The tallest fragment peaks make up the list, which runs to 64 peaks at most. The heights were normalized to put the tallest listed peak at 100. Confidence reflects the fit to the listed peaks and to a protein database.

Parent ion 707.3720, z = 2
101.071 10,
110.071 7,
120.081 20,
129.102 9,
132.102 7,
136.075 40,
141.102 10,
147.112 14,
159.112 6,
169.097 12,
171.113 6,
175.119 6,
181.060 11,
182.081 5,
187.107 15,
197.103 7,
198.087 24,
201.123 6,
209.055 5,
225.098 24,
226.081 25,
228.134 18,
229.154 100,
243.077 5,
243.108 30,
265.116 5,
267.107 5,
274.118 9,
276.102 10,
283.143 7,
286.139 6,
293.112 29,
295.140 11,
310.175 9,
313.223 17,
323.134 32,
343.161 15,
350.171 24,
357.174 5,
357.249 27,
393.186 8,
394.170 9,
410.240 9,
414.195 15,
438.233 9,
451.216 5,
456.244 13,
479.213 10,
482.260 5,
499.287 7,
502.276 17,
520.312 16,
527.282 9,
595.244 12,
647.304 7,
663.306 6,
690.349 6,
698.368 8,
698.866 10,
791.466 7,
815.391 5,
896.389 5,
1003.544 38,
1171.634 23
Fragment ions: 136.075 immonium Y; 1003.544 y(9); 323.134 b(3)-NH3; 243.108 b(2); 357.249 y(3); 226.081 b(2)-NH3; 225.098 b(2)-H2O; 1171.634 y(11); 502.276 y(9)^2; 520.312 y(4); 147.112 y(1); 698.866 parent-H2O^2 isotope; 101.071 a(1); 129.102 y(1)-H2O; 394.170 b(4)-NH3; 698.368 parent-H2O^2; 393.186 b(4)-H2O; 791.466 y(7); 647.304 PDATVY internal
Ranked matches:
1. QNPAPDATVYPLK	99%
Formula: C64H100N16O20
Precursor mass error: -0.4 ppm
Bond coverage: 6 of 12
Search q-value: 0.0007
Specificity: one end was not made by the enzyme
Residues the ladder does not order: Q1-N2, P3-A4, P5-D6, A7-V9, P11-L12

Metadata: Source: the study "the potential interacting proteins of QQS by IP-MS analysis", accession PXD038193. The specimen is from Arabidopsis thaliana. The sample: material: anthers; time: flower stage 12-15; genotype: QQS overexpression (35S:QQS-Flag); extract: anti-FLAG immunoprecipitation. The protease here was trypsin. Setup: LTQ, HCD.